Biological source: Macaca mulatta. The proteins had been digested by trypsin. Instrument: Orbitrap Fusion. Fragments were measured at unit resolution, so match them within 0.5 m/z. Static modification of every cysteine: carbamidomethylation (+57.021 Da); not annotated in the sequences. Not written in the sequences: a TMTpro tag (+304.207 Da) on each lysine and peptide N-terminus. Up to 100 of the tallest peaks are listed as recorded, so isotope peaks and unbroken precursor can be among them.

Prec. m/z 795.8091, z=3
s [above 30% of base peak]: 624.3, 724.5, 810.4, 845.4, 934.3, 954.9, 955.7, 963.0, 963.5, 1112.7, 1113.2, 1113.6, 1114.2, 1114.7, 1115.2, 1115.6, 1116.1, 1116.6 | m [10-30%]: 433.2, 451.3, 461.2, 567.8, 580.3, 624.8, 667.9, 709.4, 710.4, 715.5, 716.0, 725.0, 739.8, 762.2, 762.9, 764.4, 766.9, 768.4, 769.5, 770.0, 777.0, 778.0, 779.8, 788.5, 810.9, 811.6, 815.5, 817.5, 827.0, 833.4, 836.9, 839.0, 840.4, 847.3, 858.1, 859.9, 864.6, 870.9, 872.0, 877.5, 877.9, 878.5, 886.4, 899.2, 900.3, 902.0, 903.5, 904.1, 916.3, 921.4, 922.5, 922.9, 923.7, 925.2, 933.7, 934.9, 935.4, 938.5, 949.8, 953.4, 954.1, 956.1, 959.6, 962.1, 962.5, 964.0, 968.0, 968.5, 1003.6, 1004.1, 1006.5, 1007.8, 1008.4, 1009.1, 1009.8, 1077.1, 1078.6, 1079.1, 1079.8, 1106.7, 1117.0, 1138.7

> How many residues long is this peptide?
The peptide is 14 residues long.

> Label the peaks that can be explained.
963.5 = y12++, 810.4 = y4, 724.5 = b9++, 624.3 = b7++, 788.5 = b10++, 461.2 = b2, 580.3 = y2, 903.5 = b12++, 938.5 = y5, 667.9 = b8++, 451.3 = y1, 968.0 = b13++, 839.0 = b11++, 709.4 = y3, 1138.7 = y7

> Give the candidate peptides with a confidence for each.
1) GVPKGSISIQTEEK [0.99]

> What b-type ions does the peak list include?
b2, b7, b8, b9, b10, b11, b12 and b13.

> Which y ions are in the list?
y1, y2, y3, y4, y5, y7 and y12.